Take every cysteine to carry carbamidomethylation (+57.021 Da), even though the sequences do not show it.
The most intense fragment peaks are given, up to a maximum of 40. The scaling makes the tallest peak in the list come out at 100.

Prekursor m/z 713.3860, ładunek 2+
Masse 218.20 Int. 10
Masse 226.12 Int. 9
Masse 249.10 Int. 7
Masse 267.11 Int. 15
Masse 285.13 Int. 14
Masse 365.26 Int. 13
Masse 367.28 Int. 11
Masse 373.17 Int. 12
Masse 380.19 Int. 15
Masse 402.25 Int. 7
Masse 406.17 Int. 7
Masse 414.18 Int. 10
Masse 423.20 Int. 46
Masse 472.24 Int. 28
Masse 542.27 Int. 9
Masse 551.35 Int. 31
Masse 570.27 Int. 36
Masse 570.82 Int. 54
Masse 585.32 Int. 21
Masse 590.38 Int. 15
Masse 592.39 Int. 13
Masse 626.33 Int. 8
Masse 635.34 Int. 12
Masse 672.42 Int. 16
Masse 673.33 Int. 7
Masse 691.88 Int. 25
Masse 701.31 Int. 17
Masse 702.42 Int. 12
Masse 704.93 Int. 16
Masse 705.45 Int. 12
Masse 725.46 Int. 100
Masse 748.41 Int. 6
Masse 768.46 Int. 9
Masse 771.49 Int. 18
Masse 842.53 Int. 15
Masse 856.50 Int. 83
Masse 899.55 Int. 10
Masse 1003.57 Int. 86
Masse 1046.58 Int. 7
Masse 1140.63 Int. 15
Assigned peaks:
mz,ion
249.10,internal EH-H2O
267.11,internal EH
285.13,internal HF
402.25,y3
414.18,internal EHF
423.20,b3
542.27,a4
570.27,b4
570.82,y9 2+
626.33,b10 2+
635.34,y10 2+
701.31,b5
725.46,y6
856.50,y7
1003.57,y8
1140.63,y9
Suggested sequence: [Carbamyl]-IEHFMPLLVQR
Est. probability: 99%
Other candidates: -
PTMs: carbamylation on the N-terminus | Theoretical neutral mass: 1424.7598 Da | Intensity explained: 60%

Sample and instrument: Source organism: Homo sapiens. Conditions of this sample: strain: BT-474; material: cultured breast cancer cells; extract: full proteome, hydrophilic strong anion exchange fractionation; fraction: 10. Digestion protease: trypsin. MS/MS fragmentation: HCD.